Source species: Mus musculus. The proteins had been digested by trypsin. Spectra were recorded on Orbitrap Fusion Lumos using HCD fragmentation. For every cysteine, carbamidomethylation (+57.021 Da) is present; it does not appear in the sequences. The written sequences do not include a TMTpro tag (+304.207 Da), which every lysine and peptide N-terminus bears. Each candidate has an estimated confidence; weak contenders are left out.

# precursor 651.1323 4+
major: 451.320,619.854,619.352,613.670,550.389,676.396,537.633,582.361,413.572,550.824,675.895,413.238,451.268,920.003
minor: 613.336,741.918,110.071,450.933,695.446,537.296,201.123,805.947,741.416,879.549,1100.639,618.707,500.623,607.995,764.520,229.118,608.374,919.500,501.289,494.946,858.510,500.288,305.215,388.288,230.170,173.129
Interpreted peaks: y1 at 451.320, y2 at 550.389, y4 at 764.520, y5 at 879.549, b6(2+) at 501.289, b7 at 1100.639, b7(2+) at 550.824, b8(2+) at 619.352, b8(3+) at 413.238, b9(2+) at 675.895, b9(3+) at 450.933, b10(2+) at 741.416, b11(3+) at 537.296, b13(2+) at 919.500, b13(3+) at 613.336, int TV-28 at 173.129, int TV at 201.123, int EV at 229.118, int TVHL at 451.268, imm. H at 110.071, tag ion at 305.215, b8(3+) 13C at 413.572, b8(2+) 13C at 619.854, b9(2+) 13C at 676.396, b10(2+) 13C at 741.918
Peptide: REVPNTVHLMQLDITVK - near certain, 99%
Monoisotopic mass: 2600.4969 Da
Intensity explained: 71%
Bonds covered: 10 of 16
From protein: NADH dehydrogenase [ubiquinone] 1 alpha subcomplex subunit 6 (Ndufa6, Q9CQZ5)
Organism: Mus musculus
Measured neutral mass: 2600.500 Da
Cleavage: one end was not made by the enzyme
Order taken from the database: R1-T6, I14-T15